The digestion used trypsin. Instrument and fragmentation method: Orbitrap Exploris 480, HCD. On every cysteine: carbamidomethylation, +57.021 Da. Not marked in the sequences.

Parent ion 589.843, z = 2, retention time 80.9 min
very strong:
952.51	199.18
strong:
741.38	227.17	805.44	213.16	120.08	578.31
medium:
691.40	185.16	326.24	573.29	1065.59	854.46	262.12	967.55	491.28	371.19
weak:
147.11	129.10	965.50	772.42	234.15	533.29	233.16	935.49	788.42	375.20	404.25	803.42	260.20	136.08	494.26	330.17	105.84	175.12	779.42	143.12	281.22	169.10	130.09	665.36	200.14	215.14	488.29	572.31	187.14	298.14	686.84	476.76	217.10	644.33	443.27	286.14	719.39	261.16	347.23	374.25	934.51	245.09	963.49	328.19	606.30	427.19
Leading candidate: ILFNLSSGLSK
P(correct): 0.99
Close rivals: none
Modified residues: none
Chemical formula: C54H91N13O16
Theoretical neutral mass: 1177.6707 Da
Explained intensity: 60%
Measured neutral mass: 1177.671 Da
Peak labels: 952.51 [y9+], 199.18 [a2+], 227.17 [b2+], 805.44 [y8+], 120.08 [imm. F], 578.31 [y6+], 691.40 [y7+], 1065.59 [y10+], 262.12 [internal FN], 491.28 [y5+], 147.11 [y1+], 129.10 [y1-H2O+], 234.15 [y2+], 233.16 [internal LF-CO], 935.49 [y9-NH3+], 788.42 [y8-NH3+], 375.20 [internal LFN], 404.25 [y4+], 130.09 [y1-NH3+], 488.29 [b4+], 476.76 [y9++], 261.16 [internal LF], 347.23 [y3+], 374.25 [b3+]
Another precursor seems to contribute: VLILPAPAEEK/2 at m/z 590.35, with 213.16 [b2+], 326.24 [b3+], 573.29 [y5+], 741.38 [y7+], 854.46 [y8+]